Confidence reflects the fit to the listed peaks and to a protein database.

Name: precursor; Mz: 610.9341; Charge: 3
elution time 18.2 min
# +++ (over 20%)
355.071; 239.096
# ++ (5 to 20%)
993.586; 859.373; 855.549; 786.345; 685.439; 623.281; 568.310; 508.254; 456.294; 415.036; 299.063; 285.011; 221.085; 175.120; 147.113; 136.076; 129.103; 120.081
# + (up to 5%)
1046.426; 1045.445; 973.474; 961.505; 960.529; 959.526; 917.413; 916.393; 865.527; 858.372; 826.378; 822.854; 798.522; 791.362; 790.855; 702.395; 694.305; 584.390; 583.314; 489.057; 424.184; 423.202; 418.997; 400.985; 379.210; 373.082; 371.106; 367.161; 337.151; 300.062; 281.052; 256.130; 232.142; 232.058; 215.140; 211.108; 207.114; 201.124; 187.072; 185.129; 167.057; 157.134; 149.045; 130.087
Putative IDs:
- IEREESDGEYDEFGR - almost certain
Chemical formula: C76H111N21O32; Precursor error: +5.5 ppm; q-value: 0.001; Organism: Homo sapiens; Observed mass: 1829.780 Da; Termini: one end was not made by the enzyme; Stretches of unproven order: I1-E9
Peak assignments: 136.076 imm Y, 623.281 y5, 786.345 y6, 120.081 imm F, 175.120 y1, 508.254 y4, 1045.445 b9, 379.210 y3, 215.140 a2, 232.142 y2, 256.130 b4-NH3^2

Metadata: Organism of origin: Homo sapiens. The proteins underwent trypsin digestion. Spectra were acquired by HCD fragmentation; the instrument was Orbitrap Fusion Lumos.